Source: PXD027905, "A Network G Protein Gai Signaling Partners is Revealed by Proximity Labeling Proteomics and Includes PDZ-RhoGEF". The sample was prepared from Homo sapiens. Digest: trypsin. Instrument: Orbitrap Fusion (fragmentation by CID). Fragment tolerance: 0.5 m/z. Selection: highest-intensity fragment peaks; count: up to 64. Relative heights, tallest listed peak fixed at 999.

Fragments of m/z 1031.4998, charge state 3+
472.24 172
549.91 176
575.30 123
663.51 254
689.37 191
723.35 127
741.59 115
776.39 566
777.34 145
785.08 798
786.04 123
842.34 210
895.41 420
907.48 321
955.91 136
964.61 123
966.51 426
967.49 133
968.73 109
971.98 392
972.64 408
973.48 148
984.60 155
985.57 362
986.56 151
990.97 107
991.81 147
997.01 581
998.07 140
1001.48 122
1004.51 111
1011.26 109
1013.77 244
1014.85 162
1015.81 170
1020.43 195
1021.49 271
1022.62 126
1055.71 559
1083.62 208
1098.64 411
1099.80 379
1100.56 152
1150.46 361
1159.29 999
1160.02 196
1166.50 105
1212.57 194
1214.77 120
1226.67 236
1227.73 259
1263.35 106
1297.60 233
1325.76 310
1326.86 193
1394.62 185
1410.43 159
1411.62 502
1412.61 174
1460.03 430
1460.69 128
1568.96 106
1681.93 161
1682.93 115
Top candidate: [+229.1629]-IEPGDMLLQVNEINFENMSNDDAVR
P(correct): 99%
PTMs: a TMT 6/10/11-plex tag on the N-terminus | Elemental formula: C128[13C]4H211N34[15N]O46S2 | Monoisotopic mass: 3091.4793 Da | Error: -0.6 ppm | Backbone bonds with an ion: 16 of 24 | From protein: Segment polarity protein dishevelled homolog DVL-3 (DVL3, Q92997) | Location: 293-317 | Observed mass: 3091.478 Da
What each peak is:
| m/z | ion |
|---|---|
| 472.24 | b2+ |
| 575.30 | y5+ |
| 663.51 | b10++ |
| 689.37 | y6+ |
| 723.35 | b5-H2O+ |
| 776.39 | y7+ |
| 777.34 | y7+ iso1 |
| 785.08 | b12++ |
| 907.48 | y8+ |
| 971.98 | b15++ |
| 985.57 | b7+ |
| 986.56 | b7+ iso1 |
| 1004.51 | y9-NH3+ |
| 1021.49 | y9+ |
| 1022.62 | y9+ iso1 |
| 1098.64 | b8+ |
| 1150.46 | y10+ |
| 1159.29 | b18++ |
| 1226.67 | b9+ |
| 1297.60 | y11+ |
| 1325.76 | b10+ |
| 1326.86 | b10+ iso1 |
| 1394.62 | y12-NH3+ |
| 1410.43 | b23++ |
| 1411.62 | y12+ |
| 1412.61 | y12+ iso1 |
| 1460.03 | b24++ |
| 1568.96 | b12+ |
| 1681.93 | b13+ |
| 1682.93 | b13+ iso1 |